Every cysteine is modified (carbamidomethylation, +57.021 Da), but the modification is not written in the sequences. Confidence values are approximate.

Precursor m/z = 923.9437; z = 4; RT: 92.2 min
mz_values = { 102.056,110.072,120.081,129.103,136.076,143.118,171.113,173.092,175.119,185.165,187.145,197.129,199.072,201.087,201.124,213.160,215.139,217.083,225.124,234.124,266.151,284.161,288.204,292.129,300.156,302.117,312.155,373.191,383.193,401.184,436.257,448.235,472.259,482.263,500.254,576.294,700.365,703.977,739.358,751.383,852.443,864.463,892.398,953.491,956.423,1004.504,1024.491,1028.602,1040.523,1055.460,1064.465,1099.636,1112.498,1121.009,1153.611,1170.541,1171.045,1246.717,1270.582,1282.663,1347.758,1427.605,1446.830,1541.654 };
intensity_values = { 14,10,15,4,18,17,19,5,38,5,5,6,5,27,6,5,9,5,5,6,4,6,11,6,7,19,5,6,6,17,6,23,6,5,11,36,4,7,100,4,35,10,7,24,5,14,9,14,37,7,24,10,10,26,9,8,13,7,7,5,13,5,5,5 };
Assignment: AVETVHNLCCNENK[GG]GASELVAELSTLYQCIR, probability 99%
Molecular formula: C153H250N46O54S3; Mass error: +1.7 ppm; Intensity explained: 77%; Protein match: Negative elongation factor C/D (NELFCD, Q8IXH7); Location: 389-419; Measured neutral mass: 3691.746 Da
Annotated peaks:
y(1) 175.119
y(2) 288.204
y(3) 448.235
y(4) 576.294
y(5) 739.358
y(6) 852.443
y(7) 953.491
y(8) 1040.523
y(9) 1153.611
b(2) 171.113
b(3) 300.156
b(7) 751.383
b(8) 864.463
b(9) 1024.491
b(12) 1427.605
b(13) 1541.654
b(14)^2+ 892.398
b(16)^2+ 956.423
b(18)^2+ 1064.465
b(19)^2+ 1121.009
b(20)^2+ 1170.541
b(22)^2+ 1270.582
b(4)-H2O 383.193
b(5)-H2O 482.263
b(18)-H2O^2+ 1055.460
b(19)-NH3^2+ 1112.498
a(2) 143.118
AE-CO internal 173.092
LV-CO internal 185.165
TL-CO internal 187.145
TL-H2O internal 197.129
SE-H2O internal 199.072
AE internal 201.087
TV internal 201.124
LV internal 213.160
TL internal 215.139
SE internal 217.083
YQ internal 292.129
E immonium 102.056
H immonium 110.072
Y immonium 136.076
b(20)^2+ M+1 1171.045

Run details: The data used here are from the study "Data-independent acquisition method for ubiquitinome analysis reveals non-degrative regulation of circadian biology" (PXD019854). Organism of origin: Homo sapiens. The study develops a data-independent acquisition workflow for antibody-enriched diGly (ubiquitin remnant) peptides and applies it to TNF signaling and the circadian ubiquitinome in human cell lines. The sample: strain: U2OS; material: cells; treatment: MG132 (proteasome inhibitor); dose: 10 µM; time: 4 h; medium: DMEM with 10% fetal bovine serum; extract: diGly (K-ε-GG) antibody enrichment; fraction: pool P1. The sample was digested using trypsin. Spectra were acquired by HCD fragmentation; the instrument was Q Exactive.